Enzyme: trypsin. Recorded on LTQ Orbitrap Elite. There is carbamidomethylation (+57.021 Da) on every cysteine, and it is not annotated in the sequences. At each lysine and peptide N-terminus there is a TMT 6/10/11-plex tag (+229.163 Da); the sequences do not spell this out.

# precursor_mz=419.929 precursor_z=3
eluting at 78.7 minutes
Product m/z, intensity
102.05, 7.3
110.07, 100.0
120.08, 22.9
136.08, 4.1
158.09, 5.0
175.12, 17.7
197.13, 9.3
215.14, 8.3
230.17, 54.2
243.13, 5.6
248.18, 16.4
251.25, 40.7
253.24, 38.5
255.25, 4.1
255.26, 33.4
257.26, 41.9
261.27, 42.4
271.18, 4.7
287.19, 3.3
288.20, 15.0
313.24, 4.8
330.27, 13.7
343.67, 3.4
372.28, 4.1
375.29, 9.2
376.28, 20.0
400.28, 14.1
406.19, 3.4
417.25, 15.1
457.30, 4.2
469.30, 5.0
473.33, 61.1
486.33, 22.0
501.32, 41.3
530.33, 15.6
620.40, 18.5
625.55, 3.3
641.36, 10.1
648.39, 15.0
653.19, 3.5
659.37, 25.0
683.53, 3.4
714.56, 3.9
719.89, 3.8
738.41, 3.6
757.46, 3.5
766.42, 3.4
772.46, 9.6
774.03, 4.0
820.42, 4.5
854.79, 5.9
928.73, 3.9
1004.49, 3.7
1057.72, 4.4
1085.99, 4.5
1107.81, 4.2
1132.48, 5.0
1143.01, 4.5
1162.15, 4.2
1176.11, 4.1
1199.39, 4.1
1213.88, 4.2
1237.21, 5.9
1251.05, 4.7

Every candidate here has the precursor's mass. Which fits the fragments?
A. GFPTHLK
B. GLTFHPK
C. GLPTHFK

Choice B (GLTFHPK).

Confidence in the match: 95%
Peak annotations:
m/z 110.07: immonium H
m/z 120.08: immonium F
m/z 230.17: intact tag
m/z 287.19: b1
m/z 372.28: a2
m/z 376.28: y1
m/z 400.28: b2
m/z 473.33: y2
m/z 501.32: b3
m/z 620.40: a4
m/z 648.39: b4
m/z 757.46: y4